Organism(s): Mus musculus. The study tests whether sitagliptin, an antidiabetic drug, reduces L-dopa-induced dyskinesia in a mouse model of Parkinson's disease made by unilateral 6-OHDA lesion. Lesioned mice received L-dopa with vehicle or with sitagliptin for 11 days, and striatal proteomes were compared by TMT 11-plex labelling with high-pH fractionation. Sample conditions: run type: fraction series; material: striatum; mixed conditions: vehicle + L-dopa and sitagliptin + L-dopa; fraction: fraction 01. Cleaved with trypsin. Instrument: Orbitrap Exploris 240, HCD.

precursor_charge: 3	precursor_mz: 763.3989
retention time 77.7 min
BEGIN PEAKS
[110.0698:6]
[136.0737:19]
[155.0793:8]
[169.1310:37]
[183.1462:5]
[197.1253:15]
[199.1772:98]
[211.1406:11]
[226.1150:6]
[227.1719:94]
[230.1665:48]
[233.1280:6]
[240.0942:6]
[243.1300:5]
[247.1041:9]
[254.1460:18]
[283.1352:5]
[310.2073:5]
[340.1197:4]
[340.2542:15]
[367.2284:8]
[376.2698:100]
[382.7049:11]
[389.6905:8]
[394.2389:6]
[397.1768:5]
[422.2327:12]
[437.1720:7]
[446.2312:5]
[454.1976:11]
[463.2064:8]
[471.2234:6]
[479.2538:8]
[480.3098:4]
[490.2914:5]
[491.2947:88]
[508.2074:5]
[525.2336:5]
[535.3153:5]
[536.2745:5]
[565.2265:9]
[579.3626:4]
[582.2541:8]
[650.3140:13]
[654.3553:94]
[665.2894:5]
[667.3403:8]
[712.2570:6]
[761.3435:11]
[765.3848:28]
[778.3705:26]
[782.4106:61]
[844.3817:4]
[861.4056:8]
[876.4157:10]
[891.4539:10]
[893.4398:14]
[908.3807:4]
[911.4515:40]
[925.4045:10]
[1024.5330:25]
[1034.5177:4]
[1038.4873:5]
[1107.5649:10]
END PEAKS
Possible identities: {"LILPVGPAGGNQM[Oxidation]LEQYDK[TMT6plex]": "98%"}
PTMs: oxidation on M13 and a TMT 6/10/11-plex tag on K19
Precursor mass error: -14.7 ppm
Explained intensity: 79%
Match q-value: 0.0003
Annotation:
BEGIN PEAKS
[110.0698:6] (?)
[136.0737:19] (Imm-Y)
[155.0793:8] (internal GP)
[169.1310:37] (internal PV-CO)
[183.1462:5] (internal LP-CO)
[197.1253:15] (internal PV)
[199.1772:98] (a2)
[211.1406:11] (internal LP)
[226.1150:6] (internal GPA)
[227.1719:94] (b2)
[230.1665:48] (intact tag)
[233.1280:6] (?)
[240.0942:6] (?)
[243.1300:5] (internal LE)
[247.1041:9] (?)
[254.1460:18] (internal PVG)
[283.1352:5] (internal GPAG)
[310.2073:5] (internal LPV)
[340.1197:4] (?)
[340.2542:15] (b3)
[367.2284:8] (internal LPVG)
[376.2698:100] (y1)
[382.7049:11] (y4-H2O++)
[389.6905:8] (?)
[394.2389:6] (?)
[397.1768:5] (internal PAGGN)
[422.2327:12] (internal PVGPA)
[437.1720:7] (?)
[446.2312:5] (?)
[454.1976:11] (?)
[463.2064:8] (?)
[471.2234:6] (?)
[479.2538:8] (internal PVGPAG)
[480.3098:4] (?)
[490.2914:5] (?)
[491.2947:88] (y2)
[508.2074:5] (?)
[525.2336:5] (internal PAGGNQ)
[535.3153:5] (?)
[536.2745:5] (?)
[565.2265:9] (?)
[579.3626:4] (?)
[582.2541:8] (?)
[650.3140:13] (y8++)
[654.3553:94] (y3)
[665.2894:5] (?)
[667.3403:8] (?)
[712.2570:6] (?)
[761.3435:11] (?)
[765.3848:28] (y4-NH3)
[778.3705:26] (?)
[782.4106:61] (y4)
[844.3817:4] (?)
[861.4056:8] (?)
[876.4157:10] (?)
[891.4539:10] (?)
[893.4398:14] (y5-H2O)
[908.3807:4] (?)
[911.4515:40] (y5)
[925.4045:10] (?)
[1024.5330:25] (y6)
[1034.5177:4] (?)
[1038.4873:5] (?)
[1107.5649:10] (y7-CH4SO)
END PEAKS